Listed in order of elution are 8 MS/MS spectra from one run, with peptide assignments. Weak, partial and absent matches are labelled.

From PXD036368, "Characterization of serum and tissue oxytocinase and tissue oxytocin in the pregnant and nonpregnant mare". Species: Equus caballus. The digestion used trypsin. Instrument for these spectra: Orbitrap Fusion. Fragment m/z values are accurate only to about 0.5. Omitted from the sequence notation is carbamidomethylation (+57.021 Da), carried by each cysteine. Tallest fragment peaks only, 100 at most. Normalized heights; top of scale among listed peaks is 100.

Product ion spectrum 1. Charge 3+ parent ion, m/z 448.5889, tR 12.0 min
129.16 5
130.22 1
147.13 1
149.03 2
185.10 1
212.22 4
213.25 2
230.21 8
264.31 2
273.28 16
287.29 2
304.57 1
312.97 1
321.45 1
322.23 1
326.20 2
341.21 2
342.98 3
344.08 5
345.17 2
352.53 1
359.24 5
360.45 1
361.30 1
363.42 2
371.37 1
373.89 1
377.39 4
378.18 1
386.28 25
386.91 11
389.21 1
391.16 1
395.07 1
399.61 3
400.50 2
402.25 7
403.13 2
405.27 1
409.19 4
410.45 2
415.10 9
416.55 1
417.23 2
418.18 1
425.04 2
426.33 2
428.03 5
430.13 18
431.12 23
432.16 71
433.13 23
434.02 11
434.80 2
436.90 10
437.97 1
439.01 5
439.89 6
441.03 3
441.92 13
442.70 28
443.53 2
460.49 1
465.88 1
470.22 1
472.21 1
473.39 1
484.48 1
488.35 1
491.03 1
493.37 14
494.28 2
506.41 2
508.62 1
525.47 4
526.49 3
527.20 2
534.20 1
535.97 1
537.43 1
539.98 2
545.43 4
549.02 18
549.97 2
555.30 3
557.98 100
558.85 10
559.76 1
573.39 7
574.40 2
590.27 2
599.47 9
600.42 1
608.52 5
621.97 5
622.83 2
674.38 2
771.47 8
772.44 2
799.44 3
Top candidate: TKELTPELREK
Match confidence: 99%
Could also be: nothing close
Modified residues: none; Molecular formula: C58H102N16O20; Matched intensity: 62%; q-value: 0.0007
Matched peaks: {"129.16": "y1-H2O", "212.22": "b2-H2O", "230.21": "b2", "273.28": "y4++", "359.24": "b3", "386.28": "y6++", "415.10": "y10+++ or y3-NH3", "432.16": "y3", "433.13": "y3 isotope", "436.90": "y7++", "442.70": "precursor-H2O+++", "493.37": "y8++", "545.43": "y4", "549.02": "y9-H2O++", "557.98": "y9++", "573.39": "b5", "574.40": "b5 isotope", "599.47": "b10++", "621.97": "y10++", "771.47": "y6", "772.44": "y6 isotope", "799.44": "b7"}

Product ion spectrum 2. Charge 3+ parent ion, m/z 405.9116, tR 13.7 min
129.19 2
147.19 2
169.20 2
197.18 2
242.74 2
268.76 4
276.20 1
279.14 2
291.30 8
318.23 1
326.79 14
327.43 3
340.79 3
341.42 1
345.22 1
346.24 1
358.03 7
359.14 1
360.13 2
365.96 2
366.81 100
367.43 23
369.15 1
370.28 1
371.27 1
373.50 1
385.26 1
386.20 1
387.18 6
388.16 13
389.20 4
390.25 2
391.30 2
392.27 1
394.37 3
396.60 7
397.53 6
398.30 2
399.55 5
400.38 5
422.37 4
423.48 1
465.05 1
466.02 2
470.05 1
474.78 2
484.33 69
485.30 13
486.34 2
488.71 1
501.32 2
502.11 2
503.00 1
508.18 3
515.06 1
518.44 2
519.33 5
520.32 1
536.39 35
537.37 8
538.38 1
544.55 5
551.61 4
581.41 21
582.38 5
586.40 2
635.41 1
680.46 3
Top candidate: none found

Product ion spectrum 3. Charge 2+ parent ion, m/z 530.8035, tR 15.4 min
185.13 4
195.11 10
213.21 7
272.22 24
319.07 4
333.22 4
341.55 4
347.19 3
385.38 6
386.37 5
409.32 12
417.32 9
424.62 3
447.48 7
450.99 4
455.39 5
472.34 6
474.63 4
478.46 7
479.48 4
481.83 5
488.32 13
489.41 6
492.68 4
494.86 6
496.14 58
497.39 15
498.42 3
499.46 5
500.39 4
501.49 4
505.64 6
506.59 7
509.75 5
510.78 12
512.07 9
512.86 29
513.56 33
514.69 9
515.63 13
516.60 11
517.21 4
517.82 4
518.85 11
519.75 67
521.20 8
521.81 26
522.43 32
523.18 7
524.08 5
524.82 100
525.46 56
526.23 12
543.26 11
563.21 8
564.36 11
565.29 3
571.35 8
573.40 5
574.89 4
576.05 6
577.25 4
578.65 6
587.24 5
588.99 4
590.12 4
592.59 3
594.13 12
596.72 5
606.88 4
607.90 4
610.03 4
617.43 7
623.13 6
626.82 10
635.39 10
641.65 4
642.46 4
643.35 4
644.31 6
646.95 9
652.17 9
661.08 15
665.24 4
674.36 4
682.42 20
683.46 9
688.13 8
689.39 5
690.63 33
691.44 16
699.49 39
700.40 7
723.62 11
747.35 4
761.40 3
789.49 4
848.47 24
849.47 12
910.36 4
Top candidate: VLSSTTSLPR
Match confidence: 90%
Could also be: nothing close
Modified residues: none; Molecular formula: C45H81N13O16; Matched intensity: 14%; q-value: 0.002
Matched peaks: {"185.13": "a2", "195.11": "b2-H2O", "213.21": "b2", "272.22": "y2 or a3", "385.38": "y3", "472.34": "y4", "488.32": "b5", "489.41": "b5 isotope", "521.81": "precursor-H2O++", "571.35": "b6-H2O", "573.40": "y5", "674.36": "y6", "789.49": "b8", "848.47": "y8", "849.47": "y8 isotope"}

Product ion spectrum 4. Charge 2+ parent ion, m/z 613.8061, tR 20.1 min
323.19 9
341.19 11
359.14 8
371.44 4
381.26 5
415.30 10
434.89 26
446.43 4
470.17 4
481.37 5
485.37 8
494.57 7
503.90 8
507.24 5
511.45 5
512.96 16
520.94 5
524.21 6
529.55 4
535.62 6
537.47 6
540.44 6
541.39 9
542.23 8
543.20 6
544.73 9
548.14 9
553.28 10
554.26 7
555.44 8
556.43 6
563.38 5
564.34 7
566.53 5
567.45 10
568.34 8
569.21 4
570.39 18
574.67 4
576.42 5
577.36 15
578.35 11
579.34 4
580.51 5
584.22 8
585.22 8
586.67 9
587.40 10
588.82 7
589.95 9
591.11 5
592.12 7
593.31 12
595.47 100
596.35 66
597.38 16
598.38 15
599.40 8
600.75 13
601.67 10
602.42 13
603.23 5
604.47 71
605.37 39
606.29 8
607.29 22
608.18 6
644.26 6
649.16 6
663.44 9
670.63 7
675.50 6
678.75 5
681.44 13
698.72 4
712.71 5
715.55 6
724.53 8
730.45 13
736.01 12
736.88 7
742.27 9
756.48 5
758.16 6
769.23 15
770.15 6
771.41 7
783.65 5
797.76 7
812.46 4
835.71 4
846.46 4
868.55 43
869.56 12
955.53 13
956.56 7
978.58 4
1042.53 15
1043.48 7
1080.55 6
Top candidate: SPSSPYNLAYK
Match confidence: 99%
Could also be: nothing close
Modified residues: none; Molecular formula: C56H83N13O18; Matched intensity: 23%; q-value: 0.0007
Matched peaks: {"341.19": "b4-H2O", "359.14": "b4", "381.26": "y3", "434.89": "y7++", "570.39": "y10++", "604.47": "precursor-H2O++", "771.41": "y6", "846.46": "b8", "868.55": "y7", "869.56": "y7 isotope", "955.53": "y8", "956.56": "y8 isotope", "1042.53": "y9", "1043.48": "y9 isotope", "1080.55": "b10"}

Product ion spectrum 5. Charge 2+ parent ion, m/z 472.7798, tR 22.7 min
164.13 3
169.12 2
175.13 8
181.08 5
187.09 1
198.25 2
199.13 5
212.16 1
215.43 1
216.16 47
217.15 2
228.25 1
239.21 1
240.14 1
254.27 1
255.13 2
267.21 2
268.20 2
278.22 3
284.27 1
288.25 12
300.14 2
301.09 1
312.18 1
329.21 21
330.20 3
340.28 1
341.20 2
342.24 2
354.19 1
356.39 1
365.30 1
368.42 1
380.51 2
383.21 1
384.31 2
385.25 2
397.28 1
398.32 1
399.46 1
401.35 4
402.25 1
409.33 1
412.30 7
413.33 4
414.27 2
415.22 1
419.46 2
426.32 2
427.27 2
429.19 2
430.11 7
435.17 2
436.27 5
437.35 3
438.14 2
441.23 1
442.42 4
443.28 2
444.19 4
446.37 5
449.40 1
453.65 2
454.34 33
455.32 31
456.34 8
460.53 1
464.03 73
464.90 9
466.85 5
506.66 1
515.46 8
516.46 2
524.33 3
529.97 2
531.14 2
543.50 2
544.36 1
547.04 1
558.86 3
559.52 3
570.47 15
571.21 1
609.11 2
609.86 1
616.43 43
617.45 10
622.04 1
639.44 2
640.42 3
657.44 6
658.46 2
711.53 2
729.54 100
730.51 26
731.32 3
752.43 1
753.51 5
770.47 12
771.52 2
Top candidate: SQLTNLIR
Match confidence: 99%
Could also be: nothing close
Modified residues: none; Molecular formula: C40H73N13O13; Matched intensity: 61%; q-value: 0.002
Matched peaks: {"175.13": "y1", "199.13": "b2-NH3", "216.16": "b2", "288.25": "y2", "329.21": "b3", "401.35": "y3", "402.25": "y3 isotope", "412.30": "b4-H2O", "464.03": "precursor-H2O++", "515.46": "y4", "516.46": "y4 isotope", "616.43": "y5", "617.45": "y5 isotope", "640.42": "b6-NH3", "657.44": "b6", "658.46": "b6 isotope", "729.54": "y6", "730.51": "y6 isotope", "753.51": "b7-NH3", "770.47": "b7", "771.52": "b7 isotope"}

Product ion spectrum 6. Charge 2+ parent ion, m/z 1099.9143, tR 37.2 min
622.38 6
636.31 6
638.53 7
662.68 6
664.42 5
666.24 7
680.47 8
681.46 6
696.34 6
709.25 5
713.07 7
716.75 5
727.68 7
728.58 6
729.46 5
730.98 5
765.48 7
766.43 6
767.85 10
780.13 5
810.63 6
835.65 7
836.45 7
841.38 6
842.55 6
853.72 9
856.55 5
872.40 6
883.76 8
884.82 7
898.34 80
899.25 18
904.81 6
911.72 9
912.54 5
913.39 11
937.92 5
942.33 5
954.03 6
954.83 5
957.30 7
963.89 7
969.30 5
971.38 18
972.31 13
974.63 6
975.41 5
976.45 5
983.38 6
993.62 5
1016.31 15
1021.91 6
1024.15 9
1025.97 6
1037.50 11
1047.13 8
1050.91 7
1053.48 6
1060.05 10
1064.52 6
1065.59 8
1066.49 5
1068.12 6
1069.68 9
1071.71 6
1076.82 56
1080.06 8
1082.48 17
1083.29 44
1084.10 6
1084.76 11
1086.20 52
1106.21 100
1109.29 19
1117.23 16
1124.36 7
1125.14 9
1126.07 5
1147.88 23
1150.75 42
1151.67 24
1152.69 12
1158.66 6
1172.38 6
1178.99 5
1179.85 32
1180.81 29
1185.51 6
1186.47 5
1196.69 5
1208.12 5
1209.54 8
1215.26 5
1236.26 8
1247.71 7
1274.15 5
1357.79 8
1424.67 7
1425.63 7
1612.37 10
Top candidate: unassigned

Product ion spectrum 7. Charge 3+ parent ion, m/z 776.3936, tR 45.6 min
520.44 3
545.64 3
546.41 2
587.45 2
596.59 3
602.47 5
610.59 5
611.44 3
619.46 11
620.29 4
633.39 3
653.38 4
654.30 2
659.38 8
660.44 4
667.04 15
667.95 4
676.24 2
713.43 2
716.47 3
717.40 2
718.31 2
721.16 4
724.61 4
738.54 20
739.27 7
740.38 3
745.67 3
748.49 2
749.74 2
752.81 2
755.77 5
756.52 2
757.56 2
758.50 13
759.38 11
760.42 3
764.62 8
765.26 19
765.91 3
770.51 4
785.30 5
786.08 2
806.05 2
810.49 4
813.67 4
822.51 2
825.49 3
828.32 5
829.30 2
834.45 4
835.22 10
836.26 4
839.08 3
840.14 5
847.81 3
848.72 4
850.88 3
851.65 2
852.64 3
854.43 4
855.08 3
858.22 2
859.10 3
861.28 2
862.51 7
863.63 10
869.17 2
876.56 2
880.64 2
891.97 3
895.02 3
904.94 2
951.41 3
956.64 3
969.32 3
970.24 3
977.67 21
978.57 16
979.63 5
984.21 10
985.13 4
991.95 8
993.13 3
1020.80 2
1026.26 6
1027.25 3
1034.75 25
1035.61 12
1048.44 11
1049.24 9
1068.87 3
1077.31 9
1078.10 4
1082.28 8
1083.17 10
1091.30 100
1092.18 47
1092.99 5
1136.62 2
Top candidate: SKEALMSDGKSSELSTDSITLK
Match confidence: 45%
Could also be: nothing close
Matched peaks: {"667.04": "b13-H2O++", "977.67": "y9", "978.57": "y9 isotope", "984.21": "b19++", "991.95": "y19++", "1034.75": "b20++", "1091.30": "b21++"}

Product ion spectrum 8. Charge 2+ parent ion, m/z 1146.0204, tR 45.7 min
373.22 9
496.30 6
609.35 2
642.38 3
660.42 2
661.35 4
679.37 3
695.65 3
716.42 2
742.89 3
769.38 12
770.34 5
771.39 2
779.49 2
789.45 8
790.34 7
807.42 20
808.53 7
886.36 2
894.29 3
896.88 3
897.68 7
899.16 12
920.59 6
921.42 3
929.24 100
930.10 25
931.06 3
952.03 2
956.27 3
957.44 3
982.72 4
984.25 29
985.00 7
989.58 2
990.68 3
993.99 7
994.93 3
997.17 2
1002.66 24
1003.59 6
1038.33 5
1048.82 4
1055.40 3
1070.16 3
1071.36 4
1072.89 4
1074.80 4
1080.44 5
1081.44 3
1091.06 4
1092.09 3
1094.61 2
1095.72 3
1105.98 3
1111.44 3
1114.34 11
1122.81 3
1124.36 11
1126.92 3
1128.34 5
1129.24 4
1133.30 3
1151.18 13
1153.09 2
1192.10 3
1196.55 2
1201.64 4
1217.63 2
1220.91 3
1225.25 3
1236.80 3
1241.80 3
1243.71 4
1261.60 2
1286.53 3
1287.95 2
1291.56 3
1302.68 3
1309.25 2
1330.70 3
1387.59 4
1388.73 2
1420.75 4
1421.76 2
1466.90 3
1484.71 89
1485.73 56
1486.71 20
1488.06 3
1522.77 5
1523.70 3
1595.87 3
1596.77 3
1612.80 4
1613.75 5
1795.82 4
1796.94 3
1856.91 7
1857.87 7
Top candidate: ESAFPFQPGSVM[Oxidation]EVCISFDK
Match confidence: 99%
Could also be: nothing close
Modified residues: oxidation on M12; Molecular formula: C102H151N23O33S2; Matched intensity: 53%; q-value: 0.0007
Matched peaks: {"496.30": "y4", "609.35": "y5", "661.35": "b6-H2O", "679.37": "b6", "742.89": "y13++", "769.38": "y6", "770.34": "y6 isotope", "779.49": "a7", "789.45": "b7-H2O", "807.42": "b7", "808.53": "b7 isotope", "886.36": "b8-H2O", "929.24": "y16++", "1002.66": "y17++", "1330.70": "y11", "1387.59": "y12", "1388.73": "y12 isotope", "1484.71": "y13", "1485.73": "y13 isotope", "1522.77": "b14", "1523.70": "b14 isotope", "1612.80": "y14", "1613.75": "y14 isotope", "1795.82": "b16", "1796.94": "b16 isotope", "1856.91": "y16", "1857.87": "y16 isotope"}